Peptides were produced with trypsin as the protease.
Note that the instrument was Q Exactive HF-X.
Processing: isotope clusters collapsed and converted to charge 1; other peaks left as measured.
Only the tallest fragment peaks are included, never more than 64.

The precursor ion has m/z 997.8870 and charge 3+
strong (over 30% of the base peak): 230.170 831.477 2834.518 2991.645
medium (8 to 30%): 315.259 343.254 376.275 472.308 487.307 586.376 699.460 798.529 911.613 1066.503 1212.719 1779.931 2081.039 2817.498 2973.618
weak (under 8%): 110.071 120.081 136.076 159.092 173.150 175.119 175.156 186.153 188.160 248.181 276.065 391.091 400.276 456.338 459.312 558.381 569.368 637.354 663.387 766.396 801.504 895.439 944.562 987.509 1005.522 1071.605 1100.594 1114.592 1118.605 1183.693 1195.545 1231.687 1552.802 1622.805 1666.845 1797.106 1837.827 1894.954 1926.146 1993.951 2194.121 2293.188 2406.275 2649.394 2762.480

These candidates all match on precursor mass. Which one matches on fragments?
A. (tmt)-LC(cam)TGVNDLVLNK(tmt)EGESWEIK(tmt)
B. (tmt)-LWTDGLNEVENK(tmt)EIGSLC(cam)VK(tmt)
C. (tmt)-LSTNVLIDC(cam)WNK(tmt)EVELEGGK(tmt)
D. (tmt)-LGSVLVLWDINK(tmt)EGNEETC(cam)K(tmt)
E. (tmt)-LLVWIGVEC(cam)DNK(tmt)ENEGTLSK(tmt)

It is D, (tmt)-LGSVLVLWDINK(tmt)EGNEETC(cam)K(tmt). Tally of matched b and y ions: 3 for A, 3 for B, 3 for C, 25 for D and 5 for E.

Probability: 99%
Matched peaks:
* 2991.645 = p
* 230.170 = intact tag
* 699.460 = b5
* 798.529 = b6
* 343.254 = b1
* 1779.931 = y11
* 376.275 = y1
* 586.376 = b4
* 472.308 = NK(tmt) internal
* 487.307 = b3
* 911.613 = b7
* 315.259 = a1
* 1066.503 = y7
* 1212.719 = b9
* 2081.039 = y13
* 2194.121 = y14
* 637.354 = y3
* 1666.845 = y10
* 558.381 = a4
* 1552.802 = y9
* 400.276 = b2
* 1195.545 = y8
* 1894.954 = y12
* 1926.146 = b13
* 766.396 = y4
* 159.092 = W immonium
* 2649.394 = y19
* 2406.275 = y16
* 2293.188 = y15
* 459.312 = a3
* 1797.106 = b12
* 895.439 = y5